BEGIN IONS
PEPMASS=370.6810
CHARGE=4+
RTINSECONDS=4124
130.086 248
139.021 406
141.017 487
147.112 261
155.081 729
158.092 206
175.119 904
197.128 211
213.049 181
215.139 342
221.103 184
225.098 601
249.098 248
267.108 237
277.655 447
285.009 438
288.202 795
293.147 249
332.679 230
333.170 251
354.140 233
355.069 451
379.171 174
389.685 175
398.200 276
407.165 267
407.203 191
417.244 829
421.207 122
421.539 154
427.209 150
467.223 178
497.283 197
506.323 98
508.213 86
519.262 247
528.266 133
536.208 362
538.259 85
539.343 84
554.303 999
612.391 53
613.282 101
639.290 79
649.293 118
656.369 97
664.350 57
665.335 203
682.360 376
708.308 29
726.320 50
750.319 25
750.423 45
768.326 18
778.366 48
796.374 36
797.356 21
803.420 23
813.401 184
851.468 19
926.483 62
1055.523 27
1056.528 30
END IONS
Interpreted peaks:
ion	m/z
y(4)	554.303
y(1)	175.119
y(3)	417.244
y(2)	288.202
internal SH	225.098
y(4) 2+	277.655
y(5)	682.360
b(5)-H2O	536.208
y(9) 3+	398.200
b(4)-H2O	407.165
y(5)-NH3 2+	333.170
internal HE-H2O	249.098
y(8)-H2O 2+	519.262
internal HE	267.108
internal SHE	354.140
y(5)-H2O 2+	332.679
y(1)-NH3	158.092
y(5)-NH3	665.335
y(6) 2+	407.203
y(6)	813.401
internal SHEL	467.223
y(10) 3+	427.209
y(8) 2+	528.266
b(6)-H2O	649.293
y(7)	926.483
y(5)-H2O	664.350
y(6)-NH3	796.374
y(8) isotope	1056.528
y(8)	1055.523
Match: EASHELMQHELR
ID confidence: confident
Could also be: n/a
Modifications: none | Calculated mass: 1478.6936 Da | Cleavages seen: 10 of 11 | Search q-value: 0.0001 | Protein match: E3 ubiquitin-protein ligase RBBP6 (Rbbp6, P97868) | Protein positions: 1380-1391 | Measured neutral mass: 1478.695 Da

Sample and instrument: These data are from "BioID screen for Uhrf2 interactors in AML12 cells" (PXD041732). Sample organism: Mus musculus. Recorded for this sample: strain: AML12; material: hepatocyte cell line cells; genotype: doxycycline-inducible Uhrf2-BioID; treatment: doxycycline + MG-132; dose: doxycycline 10 ug/ml, MG-132 5 uM; medium: DMEM, 10% FBS, 1% penicillin/streptomycin, 50 uM biotin; extract: streptavidin pull-down of biotinylated proteins. Proteolytic enzyme: trypsin. Spectra were acquired on Q Exactive HF.